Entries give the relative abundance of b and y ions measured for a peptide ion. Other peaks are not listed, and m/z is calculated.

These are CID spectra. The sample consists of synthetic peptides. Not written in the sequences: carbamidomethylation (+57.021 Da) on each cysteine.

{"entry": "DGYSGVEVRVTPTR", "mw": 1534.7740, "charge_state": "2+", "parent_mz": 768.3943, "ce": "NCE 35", "moz": [373.219,414.756,474.267,557.322,573.336,682.370,710.881,828.505,963.453,1163.569,1361.670], "intensity": [2,8,2,1,2,2,100,2,2,2,2], "label": ["y3","y7^2","y4","y10^2","y5","y12^2","y13^2","y7","b9","b11","b13"]}

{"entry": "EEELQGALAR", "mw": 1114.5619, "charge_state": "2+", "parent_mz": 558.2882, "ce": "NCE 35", "moz": [175.119,246.156,259.092,359.240,364.724,388.135,429.246,430.277,487.299,493.767,501.219,615.357,629.278,686.299,728.441,757.336,857.484,870.420,941.457], "intensity": [6,21,2,51,3,3,4,12,100,12,6,40,9,2,11,5,11,4,3], "label": ["y1","y2","b2","y3","y7^2","b3","y8^2","y4","y5","y9^2","b4","y6","b5","b6","y7","b7","y8","b8","b9"]}

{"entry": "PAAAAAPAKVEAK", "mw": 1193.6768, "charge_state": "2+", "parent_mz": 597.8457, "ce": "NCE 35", "moz": [169.097,240.134,311.171,347.193,375.219,382.208,407.245,424.753,442.764,446.261,453.246,478.282,513.801,524.793,549.319,550.298,574.356,621.336,645.393,742.446,749.430,813.483,848.499,884.520,955.557,977.541,1026.594,1048.579,1097.631], "intensity": [2,21,20,7,5,40,1,21,6,15,65,12,33,70,44,52,37,7,10,100,11,53,15,37,10,2,9,5,5], "label": ["b2","b3","b4","y3","b9^2","b5","y8^2","b10^2","y9^2","y4","b6","y10^2","y11^2","b12^2","y12^2","b7","y5","b8","y6","y7","b9","y8","b10","y9","y10","b11","y11","b12","y12"]}

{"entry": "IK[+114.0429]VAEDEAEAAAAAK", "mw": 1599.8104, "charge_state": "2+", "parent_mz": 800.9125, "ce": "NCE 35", "moz": [289.187,356.229,360.224,431.261,455.298,502.298,526.335,550.267,585.786,621.304,631.341,655.377,656.823,692.341,702.378,727.860,744.370,770.404,831.421,899.447,946.448,970.484,1075.490,1099.527,1146.527,1170.564,1241.601,1245.596,1312.638,1383.675,1454.712], "intensity": [4,16,6,6,26,9,9,1,4,2,7,10,5,12,11,1,33,11,13,5,26,4,29,8,80,5,7,100,6,5,4], "label": ["y3","b2","y4","y5","b3","y6","b4","b9^2","b10^2","b11^2","y7","b5","b12^2","b13^2","y8","b14^2","y14^2","b6","y9","b7","y10","b8","y11","b9","y12","b10","b11","y13","b12","b13","b14"]}

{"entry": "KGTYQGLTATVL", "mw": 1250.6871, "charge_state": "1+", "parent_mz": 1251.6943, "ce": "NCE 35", "moz": [578.293,617.387,635.315,748.399,802.467,849.446,920.484,1021.531,1066.578,1120.600,1123.599], "intensity": [5,1,3,17,3,15,31,28,1,100,2], "label": ["b5","y6","b6","b7","y8","b8","b9","b10","y10","b11","y11"]}

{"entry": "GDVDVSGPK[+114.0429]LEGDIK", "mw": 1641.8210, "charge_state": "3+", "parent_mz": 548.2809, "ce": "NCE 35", "moz": [173.056,260.197,272.124,337.690,387.151,432.245,458.759,485.235,486.219,507.285,535.796,561.288,573.251,579.312,606.299,628.846,674.372,686.359,692.323,727.326,735.894], "intensity": [2,7,5,1,5,5,4,6,14,5,16,7,5,43,2,35,8,100,11,1,40], "label": ["b2","y2","b3","y6^2","b4","y4","y7^2","b9^2","b5","y8^2","y9^2","y5","b6","y10^2","b11^2","y11^2","y6","y12^2","b13^2","b8","y13^2"]}

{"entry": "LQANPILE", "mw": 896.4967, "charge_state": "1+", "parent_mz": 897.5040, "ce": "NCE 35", "moz": [427.230,471.281,524.283,585.324,637.367,656.361,750.451,784.420], "intensity": [6,49,2,10,31,8,100,2], "label": ["b4","y4","b5","y5","b6","y6","b7","y7"]}

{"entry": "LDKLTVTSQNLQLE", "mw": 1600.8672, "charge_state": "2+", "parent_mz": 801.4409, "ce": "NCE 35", "moz": [261.145,357.213,389.203,470.297,502.287,571.345,607.343,616.330,670.413,671.372,687.385,727.914,744.389,771.461,831.421,858.493,932.468,986.552,1031.537,1100.595,1132.584,1213.679,1245.668,1341.737], "intensity": [10,7,10,15,5,31,4,10,100,44,3,34,14,54,28,14,95,21,29,13,16,38,6,42], "label": ["y2","b3","y3","b4","y4","b5","b11^2","y5","b6","b12^2","y12^2","b13^2","y6","b7","y7","b8","y8","b9","y9","b10","y10","b11","y11","b12"]}

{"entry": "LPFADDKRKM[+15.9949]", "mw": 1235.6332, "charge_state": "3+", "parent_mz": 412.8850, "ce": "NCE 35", "moz": [166.053,211.144,289.676,347.189,404.703,440.221,513.755,536.301,544.277,562.282,659.304], "intensity": [2,5,45,29,2,5,42,4,10,100,12], "label": ["y1","b2","y4^2","y5^2","y6^2","y7^2","y8^2","b9^2","b5","y9^2","b6"]}

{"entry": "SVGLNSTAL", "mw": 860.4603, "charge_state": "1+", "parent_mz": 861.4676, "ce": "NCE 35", "moz": [357.213,471.256,505.262,558.288,618.346,659.336,675.367,730.373,774.436], "intensity": [8,27,25,15,10,50,58,100,5], "label": ["b4","b5","y5","b6","y6","b7","y7","b8","y8"]}

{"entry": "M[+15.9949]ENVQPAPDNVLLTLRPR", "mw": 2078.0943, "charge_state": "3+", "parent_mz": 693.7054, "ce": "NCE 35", "moz": [277.085,391.128,490.197,541.357,618.255,647.385,682.904,731.430,786.345,795.460,844.994,902.015,966.537], "intensity": [6,7,24,4,17,8,4,100,28,48,31,61,4], "label": ["b2","b3","b4","y4","b5","y11^2","y12^2","y13^2","b7","y14^2","y15^2","y16^2","y17^2"]}

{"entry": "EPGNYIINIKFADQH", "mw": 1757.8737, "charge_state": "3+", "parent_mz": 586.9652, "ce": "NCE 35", "moz": [284.135,373.185,399.162,429.727,470.199,486.749,543.291,561.230,571.814,599.833,617.268,674.314,681.364,738.380,745.363,766.896,787.398,802.409], "intensity": [4,4,3,4,3,14,100,4,4,48,6,3,38,6,6,10,2,3], "label": ["y2","y6^2","y3","y7^2","y4","y8^2","y9^2","b5","b10^2","y10^2","y5","b6","y11^2","b13^2","y6","y13^2","b7","b14^2"]}

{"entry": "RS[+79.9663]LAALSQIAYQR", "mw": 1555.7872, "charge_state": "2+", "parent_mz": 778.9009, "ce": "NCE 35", "moz": [303.178,324.107,390.194,437.191,454.223,466.241,508.228,510.766,525.291,537.278,560.809,579.265,617.351,627.816,650.362,692.349,700.850,779.381,865.453,907.440,978.537,1020.524,1049.574,1091.561,1120.611,1233.695,1254.624,1382.683,1400.693], "intensity": [13,35,2,2,4,48,43,3,1,84,6,51,2,3,35,56,10,4,100,9,77,35,83,26,51,50,15,33,9], "label": ["y2","b2","b7^2","b3","b8^2","y3","b4","b9^2","y9^2","y4","y10^2","b5","y11^2","b11^2","y5","b6","y12^2","b7","y7","b8","y8","b9","y9","b10","y10","y11","b11","b12","y12"]}